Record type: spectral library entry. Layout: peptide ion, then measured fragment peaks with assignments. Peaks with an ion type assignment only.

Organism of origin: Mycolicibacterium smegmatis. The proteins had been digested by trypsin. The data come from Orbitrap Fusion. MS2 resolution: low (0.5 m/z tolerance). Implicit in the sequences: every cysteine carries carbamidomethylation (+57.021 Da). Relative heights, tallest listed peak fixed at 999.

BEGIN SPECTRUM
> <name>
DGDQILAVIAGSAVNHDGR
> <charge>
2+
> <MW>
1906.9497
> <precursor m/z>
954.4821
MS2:
  (173.16, 133) b2
  (175.14, 285) y1
  (214.12, 182) y2-H2O
  (232.18, 220) y2
  (288.06, 252) b3
  (388.21, 137) a4
  (416.20, 498) b4
  (512.28, 133) b5-NH3
  (529.29, 431) b5
  (598.37, 343) y5
  (642.36, 226) b6
  (690.50, 221) y14 2+
  (696.31, 139) b7-NH3
  (697.37, 156) y6
  (713.34, 315) b7
  (768.38, 127) y7
  (795.44, 150) b8-NH3
  (812.59, 252) b8
  (855.38, 247) y8
  (912.46, 756) y9
  (913.45, 220) y9 isotope
  (925.62, 167) b9
  (983.46, 560) y10
  (984.46, 148) y10 isotope
  (1096.63, 999) y11
  (1097.64, 250) y11 isotope
  (1195.67, 559) y12
  (1196.64, 142) y12 isotope
  (1266.77, 799) y13
  (1267.75, 130) y13 isotope
  (1379.83, 267) y14
  (1380.75, 148) y14 isotope
END SPECTRUM
Confidence: 99%

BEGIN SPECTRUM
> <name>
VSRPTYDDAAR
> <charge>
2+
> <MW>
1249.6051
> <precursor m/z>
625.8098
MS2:
  (157.08, 57) y1-H2O
  (158.10, 160) y1-NH3
  (175.10, 636) y1
  (187.13, 137) b2
  (229.13, 134) y2-NH3
  (246.19, 37) y2
  (315.23, 99) a3
  (317.19, 999) y3
  (325.17, 37) b3-H2O
  (326.15, 48) b3-NH3
  (343.26, 466) b3
  (415.23, 36) y4-NH3
  (432.26, 520) y4
  (433.31, 41) y4 isotope
  (454.81, 168) y8 2+
  (524.36, 127) b5-NH3
  (576.26, 78) y10 2+
  (617.00, 503) p-H2O 2+
  (710.30, 129) y6
  (811.37, 108) y7
  (819.43, 482) b7
  (820.42, 109) b7 isotope
  (890.41, 62) y8-H2O
  (908.47, 943) y8
  (909.43, 206) y8 isotope
  (916.53, 63) b8-H2O
  (934.46, 793) b8
  (935.44, 252) b8 isotope
  (1005.54, 131) b9
  (1006.58, 59) b9 isotope
  (1047.58, 52) y9-NH3
  (1048.53, 172) a10
  (1058.55, 49) b10-H2O
  (1076.60, 175) b10
  (1134.55, 102) y10-NH3
  (1135.54, 47) y10-NH3 isotope
END SPECTRUM
Confidence: 99%